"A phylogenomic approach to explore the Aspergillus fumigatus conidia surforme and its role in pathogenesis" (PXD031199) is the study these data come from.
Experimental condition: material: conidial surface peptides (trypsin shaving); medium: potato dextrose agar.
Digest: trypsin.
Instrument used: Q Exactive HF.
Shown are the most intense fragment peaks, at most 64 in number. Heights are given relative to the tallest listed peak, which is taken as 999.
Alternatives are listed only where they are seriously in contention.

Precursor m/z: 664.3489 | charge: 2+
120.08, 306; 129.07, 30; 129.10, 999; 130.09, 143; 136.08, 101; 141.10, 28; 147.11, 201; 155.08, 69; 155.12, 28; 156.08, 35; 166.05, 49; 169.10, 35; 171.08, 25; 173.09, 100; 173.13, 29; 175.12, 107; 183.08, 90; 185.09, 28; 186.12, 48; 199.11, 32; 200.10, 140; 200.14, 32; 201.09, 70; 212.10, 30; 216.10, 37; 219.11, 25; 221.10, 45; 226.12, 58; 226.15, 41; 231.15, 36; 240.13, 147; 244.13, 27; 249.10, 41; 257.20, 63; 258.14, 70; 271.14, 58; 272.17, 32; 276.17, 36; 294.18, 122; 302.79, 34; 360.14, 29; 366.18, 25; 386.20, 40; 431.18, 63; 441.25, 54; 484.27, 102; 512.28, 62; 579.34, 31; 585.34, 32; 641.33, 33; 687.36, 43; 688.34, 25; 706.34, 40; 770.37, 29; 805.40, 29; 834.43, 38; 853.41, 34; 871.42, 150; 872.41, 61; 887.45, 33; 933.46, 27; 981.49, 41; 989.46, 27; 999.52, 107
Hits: {"AEKKTEEAFFK": 0.99}
Modified residues: none
Intensity explained: 58%
Cleavages seen: 9 of 10
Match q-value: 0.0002
Measured neutral mass: 1326.683 Da
Stretches of unproven order: A1-E2
Fragment matches:
m/z 129.10: y1-18
m/z 120.08: Imm-F
m/z 147.11: y1
m/z 871.42: y7
m/z 130.09: y1-17
m/z 294.18: y2
m/z 999.52: y8
m/z 173.09: a2
m/z 183.08: b2-18
m/z 201.09: b2
m/z 431.18: internal TEEA
m/z 512.28: y4
m/z 441.25: y3
m/z 687.36: b6
m/z 981.49: y8-18
m/z 276.17: y2-18
m/z 853.41: y7-18
m/z 887.45: b8
m/z 641.33: y5
m/z 360.14: internal TEE
m/z 770.37: y6
m/z 366.18: internal AFF